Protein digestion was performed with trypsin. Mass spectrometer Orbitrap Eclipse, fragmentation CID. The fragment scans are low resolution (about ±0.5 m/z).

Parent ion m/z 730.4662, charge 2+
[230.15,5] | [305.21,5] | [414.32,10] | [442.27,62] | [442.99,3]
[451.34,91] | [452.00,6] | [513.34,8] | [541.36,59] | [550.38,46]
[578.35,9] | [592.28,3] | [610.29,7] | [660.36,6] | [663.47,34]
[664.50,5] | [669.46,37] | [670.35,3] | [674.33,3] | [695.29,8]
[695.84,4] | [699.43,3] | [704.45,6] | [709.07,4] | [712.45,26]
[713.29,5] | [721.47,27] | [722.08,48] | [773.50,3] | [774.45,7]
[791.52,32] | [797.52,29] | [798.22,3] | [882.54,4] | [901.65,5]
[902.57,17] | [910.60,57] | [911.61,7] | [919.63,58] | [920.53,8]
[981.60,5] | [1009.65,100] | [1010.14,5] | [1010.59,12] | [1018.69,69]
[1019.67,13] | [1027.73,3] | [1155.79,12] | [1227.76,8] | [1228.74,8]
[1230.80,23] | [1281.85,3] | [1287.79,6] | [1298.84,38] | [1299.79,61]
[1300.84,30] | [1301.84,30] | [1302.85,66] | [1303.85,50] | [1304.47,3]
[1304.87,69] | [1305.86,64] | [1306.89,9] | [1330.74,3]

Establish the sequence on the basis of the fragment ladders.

Precursor (2+) at m/z 730.4662: neutral mass 1458.918 Da.

The y series is read from the C-terminus and starts from water plus a proton (19.018):
y1 451.34: +432.32 = K(+304.21)
y2 550.38: +99.04 = V
y3 663.47: +113.09 = L/I
y4 791.52: +128.05 = Q
y5 919.63: +128.11 = Q
y6 1018.69: +99.06 = V
Subtracting the last y ion from MH+: 441.24 = H with the terminal +304.21

b ions: N-terminus first, starting mass one proton (1.007):
b1 442.27: +441.26 = H with the terminal +304.21
b2 541.36: +99.09 = V
b3 669.46: +128.10 = Q
b4 797.52: +128.06 = Q
b5 910.60: +113.08 = L/I
b6 1009.65: +99.05 = V
Mass difference, last b ion to MH+ minus H2O: 432.26 = K(+304.21)

The matched peptide reads [TMTpro]-HVQQLVK[TMTpro] and has a calculated mass of 1458.917 Da. The steps do not tell L from I, so the letters chosen there are not shown by the ladders.

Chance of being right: 0.99
Marked peaks: a1 = 414.32 | b1 = 442.27 | y1 = 451.34 | a2 = 513.34 | b2 = 541.36 | y2 = 550.38 | y3 = 663.47 | y3 13C = 664.50 | b3 = 669.46 | b3 13C = 670.35 | precursor-H2O(2+) = 721.47 | y4-H2O = 773.50 | y4-NH3 = 774.45 | y4 = 791.52 | b4 = 797.52 | a5 = 882.54 | y5-H2O = 901.65 | y5-NH3 = 902.57 | b5 = 910.60 | b5 13C = 911.61 | y5 = 919.63 | y5 13C = 920.53 | a6 = 981.60 | b6 = 1009.65 | y6 = 1018.69 | y6 13C = 1019.67